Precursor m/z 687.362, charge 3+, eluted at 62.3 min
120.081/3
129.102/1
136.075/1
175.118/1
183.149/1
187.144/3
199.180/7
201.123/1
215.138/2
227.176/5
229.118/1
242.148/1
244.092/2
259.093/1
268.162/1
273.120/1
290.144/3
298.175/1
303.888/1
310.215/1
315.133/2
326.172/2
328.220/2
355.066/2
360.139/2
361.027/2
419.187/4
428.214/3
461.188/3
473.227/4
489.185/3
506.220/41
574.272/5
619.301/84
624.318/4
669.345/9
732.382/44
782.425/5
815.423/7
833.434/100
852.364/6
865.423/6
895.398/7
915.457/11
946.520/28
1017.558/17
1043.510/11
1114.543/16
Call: LLTTEEIDQALTIISERD
Estimated confidence: 99%
Elemental formula: C88H150N22O34; Theoretical neutral mass: 2059.0685 Da; Share of listed intensity explained: 89%; From protein: Proteasome subunit alpha type (PPAR00522_LOCUS17007, A0A7S0VDM3); Measured neutral mass: 2059.064 Da
Fragment annotation: 290.144 -> y2 +RD; 419.187 -> y3 +E; 506.220 -> y4 +S; 619.301 -> y5 +I; 732.382 -> y6 +I; 833.434 -> y7 +T; 946.520 -> y8 +L; 1017.558 -> y9 +A; 227.176 -> b2 +LL; 328.220 -> b3 +T; 915.457 -> b8; 1043.510 -> b9 +Q; 1114.543 -> b10 +A; 273.120 -> y2-NH3; 489.185 -> y4-NH3; 815.423 -> y7-H2O; 310.215 -> b3-H2O; 669.345 -> b6-H2O; 782.425 -> b7-H2O; 199.180 -> a2; 187.144 -> int. LT-CO; 201.123 -> int. IS; 215.138 -> int. LT; 229.118 -> int. ID; 244.092 -> int. DQ; 259.093 -> int. EE; 360.139 -> int. TEE; 428.214 -> int. IDQA; 461.188 -> int. TTEE

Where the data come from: Taxon: Polytomella sp. SAG 198.80. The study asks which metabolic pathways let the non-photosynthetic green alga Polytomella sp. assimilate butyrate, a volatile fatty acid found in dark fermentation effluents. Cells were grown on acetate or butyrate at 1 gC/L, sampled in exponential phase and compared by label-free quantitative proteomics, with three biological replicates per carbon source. The sample: strain: SAG 198.80; material: cells; medium: HBP medium with butyrate (1 gC/L); time: exponential growth phase. Proteins were digested with trypsin. Data acquired on Q Exactive HF.